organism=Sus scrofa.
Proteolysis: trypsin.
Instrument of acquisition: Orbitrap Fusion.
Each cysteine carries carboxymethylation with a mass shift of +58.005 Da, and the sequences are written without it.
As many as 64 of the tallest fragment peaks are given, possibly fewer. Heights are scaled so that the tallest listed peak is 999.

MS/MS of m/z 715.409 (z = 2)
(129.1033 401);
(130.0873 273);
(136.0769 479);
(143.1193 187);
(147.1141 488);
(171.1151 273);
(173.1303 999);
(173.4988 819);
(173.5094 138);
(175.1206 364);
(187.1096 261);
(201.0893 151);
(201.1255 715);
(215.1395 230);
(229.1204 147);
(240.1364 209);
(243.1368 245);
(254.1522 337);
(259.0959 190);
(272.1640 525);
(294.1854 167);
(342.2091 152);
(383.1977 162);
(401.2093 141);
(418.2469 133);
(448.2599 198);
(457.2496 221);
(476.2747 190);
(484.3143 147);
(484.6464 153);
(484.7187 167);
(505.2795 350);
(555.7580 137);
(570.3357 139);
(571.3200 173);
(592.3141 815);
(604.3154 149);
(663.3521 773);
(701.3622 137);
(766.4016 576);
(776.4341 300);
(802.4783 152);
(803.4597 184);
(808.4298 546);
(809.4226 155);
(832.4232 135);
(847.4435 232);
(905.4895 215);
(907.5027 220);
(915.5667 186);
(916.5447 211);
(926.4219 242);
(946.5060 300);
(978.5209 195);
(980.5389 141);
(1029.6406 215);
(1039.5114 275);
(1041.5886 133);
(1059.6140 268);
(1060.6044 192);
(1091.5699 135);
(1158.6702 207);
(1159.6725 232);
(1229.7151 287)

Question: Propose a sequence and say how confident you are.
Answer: TVAVLVNYIYFK (confidence 99%)

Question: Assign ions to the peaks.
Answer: y(1)-H2O (129.1033); y(1)-NH3 (130.0873); immonium Y (136.0769); y(1) (147.1141); a(2) (173.1303); b(2) (201.1255); b(3)-H2O (254.1522); b(3) (272.1640); y(2) (294.1854); y(3) (457.2496); b(5) (484.3143); y(4) (570.3357); y(9)-NH3++ (571.3200); y(6) (847.4435); y(7) (946.5060); y(9) (1158.6702); y(9) M+1 (1159.6725); y(10) (1229.7151)

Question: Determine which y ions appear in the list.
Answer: y1, y2, y3, y4, y6, y7, y9 and y10.

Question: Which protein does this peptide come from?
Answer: Serpin domain-containing protein (LOC100156325, A0A287BH21), residues 256 to 267 (shared; other genes: 2).